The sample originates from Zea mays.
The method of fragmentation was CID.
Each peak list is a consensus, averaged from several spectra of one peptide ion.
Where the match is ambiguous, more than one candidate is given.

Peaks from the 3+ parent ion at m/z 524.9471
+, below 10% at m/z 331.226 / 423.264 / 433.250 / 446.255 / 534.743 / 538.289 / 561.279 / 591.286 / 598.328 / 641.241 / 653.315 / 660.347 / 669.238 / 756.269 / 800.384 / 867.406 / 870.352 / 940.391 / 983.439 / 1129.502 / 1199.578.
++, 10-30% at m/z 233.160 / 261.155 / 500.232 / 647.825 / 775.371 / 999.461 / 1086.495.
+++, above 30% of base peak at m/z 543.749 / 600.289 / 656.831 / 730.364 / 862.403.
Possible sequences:
1. LFLLSHSDVDDLAK (99%)
PTMs: none; Calculated monoisotopic mass: 1571.8195 Da; Bonds covered: 11 of 13; Residues whose order the peaks leave open: L12-K14
Fragment assignments: 233.160 a2; 261.155 b2; 331.226 y3; 446.255 y4; 500.232 y9++; 534.743 y10-H2O++; 543.749 y10++; 561.279 y5; 591.286 y11-H2O++; 600.289 y11++; 647.825 y12-H2O++; 656.831 y12++; 660.347 y6; 730.364 y13++; 775.371 y7; 862.403 y8; 999.461 y9; 1086.495 y10; 1199.578 y11